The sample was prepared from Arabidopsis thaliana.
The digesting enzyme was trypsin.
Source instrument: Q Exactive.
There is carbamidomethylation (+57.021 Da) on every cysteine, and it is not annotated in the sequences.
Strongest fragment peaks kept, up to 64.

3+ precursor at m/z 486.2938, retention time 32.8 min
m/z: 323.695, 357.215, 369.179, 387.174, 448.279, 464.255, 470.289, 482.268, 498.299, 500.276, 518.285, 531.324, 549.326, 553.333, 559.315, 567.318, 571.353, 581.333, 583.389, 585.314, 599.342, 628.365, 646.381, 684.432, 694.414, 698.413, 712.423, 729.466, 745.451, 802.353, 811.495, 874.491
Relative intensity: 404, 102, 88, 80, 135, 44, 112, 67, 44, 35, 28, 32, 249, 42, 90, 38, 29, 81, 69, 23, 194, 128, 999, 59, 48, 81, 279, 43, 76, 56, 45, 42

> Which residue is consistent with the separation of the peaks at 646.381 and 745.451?
Observed 99.070, residue mass 99.068, matched to valine (V).

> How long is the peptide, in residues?
13 residues in total.

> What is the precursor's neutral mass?
From (m/z − 1.00728) × 3 we get 1455.860 Da.

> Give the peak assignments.
448.279 y4+ | 549.326 y5+ | 646.381 y6+ | 323.695 y6++ | 745.451 y7+ | 874.491 y8+ | 357.215 b3+ | 583.389 b5+ | 712.423 b6+ | 811.495 b7+ | 599.342 b11++ | 628.365 y6-H2O+ | 694.414 b6-H2O+ | 684.432 a6+ | 500.276 int(PTTSL)

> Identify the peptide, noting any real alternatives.
IKDILEVPTTSLK
How sure: very strong, 99%